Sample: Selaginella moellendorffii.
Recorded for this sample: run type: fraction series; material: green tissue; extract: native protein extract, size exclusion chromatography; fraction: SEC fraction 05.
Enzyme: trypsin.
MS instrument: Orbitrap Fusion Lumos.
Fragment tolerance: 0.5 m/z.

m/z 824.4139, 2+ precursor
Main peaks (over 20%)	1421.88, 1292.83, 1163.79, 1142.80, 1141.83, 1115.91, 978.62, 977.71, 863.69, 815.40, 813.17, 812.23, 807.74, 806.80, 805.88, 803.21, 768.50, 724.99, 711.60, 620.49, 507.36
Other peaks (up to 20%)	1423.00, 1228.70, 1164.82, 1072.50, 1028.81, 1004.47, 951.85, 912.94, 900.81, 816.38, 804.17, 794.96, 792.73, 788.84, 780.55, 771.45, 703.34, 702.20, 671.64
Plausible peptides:
- LIEEWNGWLSSWK (0.99)
Mods: none; Molecular formula: C79H110N18O21; Share of listed intensity explained: 57%; Backbone bonds with an ion: 9 of 12; Residues the ladder does not order: S11-K13
Peak assignments: y4 = 507.36, y5 = 620.49, y6 = 806.80, y7 = 863.69, y8 = 977.71, y9 = 1163.79, y10 = 1292.83, y11 = 1421.88, y11++ = 711.60, b5 = 671.64, b8 = 1028.81, b9 = 1141.83, b10 = 1228.70, parent-H2O++ = 815.40, y6 iso1 = 807.74, y8 iso1 = 978.62, b9 iso1 = 1142.80, y9 iso1 = 1164.82, y11 iso1 = 1423.00